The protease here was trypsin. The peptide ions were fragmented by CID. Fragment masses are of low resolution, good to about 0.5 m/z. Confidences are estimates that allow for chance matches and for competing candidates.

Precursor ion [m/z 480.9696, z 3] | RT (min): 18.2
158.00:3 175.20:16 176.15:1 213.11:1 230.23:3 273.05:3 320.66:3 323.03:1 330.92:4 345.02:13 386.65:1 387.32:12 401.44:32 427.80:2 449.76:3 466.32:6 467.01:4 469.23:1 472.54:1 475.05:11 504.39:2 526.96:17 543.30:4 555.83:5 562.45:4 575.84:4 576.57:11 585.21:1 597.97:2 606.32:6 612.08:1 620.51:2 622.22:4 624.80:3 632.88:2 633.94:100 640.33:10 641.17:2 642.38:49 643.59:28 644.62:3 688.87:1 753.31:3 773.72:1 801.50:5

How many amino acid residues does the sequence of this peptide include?
9 residues.

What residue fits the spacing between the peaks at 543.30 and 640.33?
The separation is 97.03, consistent with proline (P) at residue mass 97.05.

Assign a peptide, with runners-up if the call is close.
[+229.1629]-TK[+229.1629]LPPGVDR (near certain, 99%)

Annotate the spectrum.
175.20 y1, 543.30 y5, 640.33 y6, 320.66 y6 2+, 753.31 y7, 555.83 y8 2+, 345.02 b2 2+, 801.50 b3, 401.44 b3 2+, 449.76 b4 2+, 526.96 b6 2+, 576.57 b7 2+, 633.94 b8 2+, 158.00 y1-NH3, 273.05 y2-NH3, 475.05 parent-H2O 3+, 641.17 y6 isotope

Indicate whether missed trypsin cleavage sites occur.
1 left uncut: after K2.

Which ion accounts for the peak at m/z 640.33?
The ion y6 gives the peak at m/z 640.33; it corresponds to the last 6 residues (PPGVDR), charge 1+.